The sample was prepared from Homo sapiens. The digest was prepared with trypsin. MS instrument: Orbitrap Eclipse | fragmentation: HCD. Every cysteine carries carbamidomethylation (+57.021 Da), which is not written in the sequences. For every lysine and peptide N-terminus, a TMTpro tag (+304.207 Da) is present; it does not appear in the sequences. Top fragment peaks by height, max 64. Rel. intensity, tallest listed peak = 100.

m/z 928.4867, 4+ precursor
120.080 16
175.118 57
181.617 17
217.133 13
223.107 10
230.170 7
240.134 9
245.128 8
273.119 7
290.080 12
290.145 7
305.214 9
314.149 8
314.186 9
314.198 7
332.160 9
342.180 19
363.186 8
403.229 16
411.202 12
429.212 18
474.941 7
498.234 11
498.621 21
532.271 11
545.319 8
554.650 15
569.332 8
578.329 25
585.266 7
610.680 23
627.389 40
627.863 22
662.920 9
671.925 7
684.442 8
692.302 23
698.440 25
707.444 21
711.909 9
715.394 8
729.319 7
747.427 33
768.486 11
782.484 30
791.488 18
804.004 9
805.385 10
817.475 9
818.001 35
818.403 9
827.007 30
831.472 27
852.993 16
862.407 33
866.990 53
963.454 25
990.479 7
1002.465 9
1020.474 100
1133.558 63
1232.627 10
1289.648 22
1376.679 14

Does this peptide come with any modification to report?
Yes, phosphorylation on S3.

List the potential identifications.
PRS[Phospho]PKPAAPAAPPFSSSSGVLGTGLCELDR, near certain

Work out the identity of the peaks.
120.080: immonium F
175.118: y1+
217.133: internal-PF-CO
240.134: internal-PAA
245.128: internal-PF
273.119: y2-NH3+
290.080: internal-CE
290.145: y2+
305.214: whole tag
314.149: internal-PFS-H2O
314.198: b3-H3PO4++
332.160: internal-PFS
342.180: internal-PPF
363.186: b3++
403.229: y3+
429.212: internal-PPFS
474.941: b7+++
498.621: b8+++
532.271: y4+
554.650: b10+++
578.329: b11+++
610.680: b12+++
627.389: b3-H3PO4+
627.863: b5++
662.920: b7-H3PO4++
692.302: y5+
698.440: b8-H3PO4++
711.909: b7++
747.427: b8++
782.484: b10-H3PO4++
805.385: y6+
818.001: b11-H3PO4++
831.472: b10++
862.407: y7+
866.990: b11++
963.454: y8+
1002.465: y9-H2O+
1020.474: y9+
1133.558: y10+
1232.627: y11+
1289.648: y12+
1376.679: y13+

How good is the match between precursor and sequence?
The error is +0.8 ppm, given a calculated m/z of 928.4860.

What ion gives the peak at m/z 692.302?
The ion at m/z 692.302 is y5+, corresponding to the last 5 residues (CELDR), charge 1+.

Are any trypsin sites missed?
Yes, 1; the enzyme did not cut after R2.